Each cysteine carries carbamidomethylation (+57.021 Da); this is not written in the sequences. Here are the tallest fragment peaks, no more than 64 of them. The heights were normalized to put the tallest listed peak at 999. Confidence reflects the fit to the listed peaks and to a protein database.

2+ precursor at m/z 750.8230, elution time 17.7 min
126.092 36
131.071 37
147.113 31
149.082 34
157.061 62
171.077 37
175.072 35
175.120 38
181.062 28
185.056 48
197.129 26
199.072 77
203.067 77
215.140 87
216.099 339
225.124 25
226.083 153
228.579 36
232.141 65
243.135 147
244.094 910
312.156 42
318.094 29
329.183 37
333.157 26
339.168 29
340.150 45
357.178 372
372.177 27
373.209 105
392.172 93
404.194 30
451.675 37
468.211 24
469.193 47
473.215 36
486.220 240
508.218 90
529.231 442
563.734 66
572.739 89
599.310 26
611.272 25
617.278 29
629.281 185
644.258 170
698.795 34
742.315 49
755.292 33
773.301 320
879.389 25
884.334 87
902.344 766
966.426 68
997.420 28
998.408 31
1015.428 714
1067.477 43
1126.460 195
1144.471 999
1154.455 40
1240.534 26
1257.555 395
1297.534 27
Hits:
1. NEIEIEEDHCGR	confident, 99%
Modified residues: only the fixed ones
Calculated mass: 1499.6311 Da
Cleavages seen: 10 of 11
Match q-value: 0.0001
From protein: Kinesin-like protein KIF23 (KIF23, Q02241)
Location: 782-793
Neutral mass: 1499.631 Da
Residues whose order the peaks leave open: N1-E2
Labelled peaks: 175.12: y1 | 232.14: y2 | 392.17: y3 | 529.23: y4 | 644.26: y5 | 773.30: y6 | 902.34: y7 | 451.68: y7^2+ | 1015.43: y8 | 508.22: y8^2+ | 1144.47: y9 | 572.74: y9^2+ | 1257.56: y10 | 629.28: y10^2+ | 244.09: b2 | 357.18: b3 | 486.22: b4 | 599.31: b5 | 755.29: y6-H2O | 884.33: y7-H2O | 997.42: y8-H2O | 998.41: y8-NH3 | 1126.46: y9-H2O | 563.73: y9-H2O^2+ | 1240.53: y10-NH3 | 226.08: b2-H2O | 339.17: b3-H2O | 340.15: b3-NH3 | 468.21: b4-H2O | 469.19: b4-NH3 | 216.10: a2 | 329.18: a3 | 742.32: p-NH3^2+ | 215.14: internal EI-CO | 225.12: internal EI-H2O | 243.14: internal EI | 372.18: internal EIE

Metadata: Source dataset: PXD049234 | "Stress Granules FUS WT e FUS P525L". The sample was sourced from Homo sapiens. Sample conditions: material: stress granule immunoprecipitate; genotype: FUS wild type; treatment: anti-GFP pull-down (GFP-G3BP1); stress: sodium arsenite 0.5 mM. Proteins were proteolysed with trypsin. MS2 spectra: HCD, acquired on Orbitrap Exploris 480.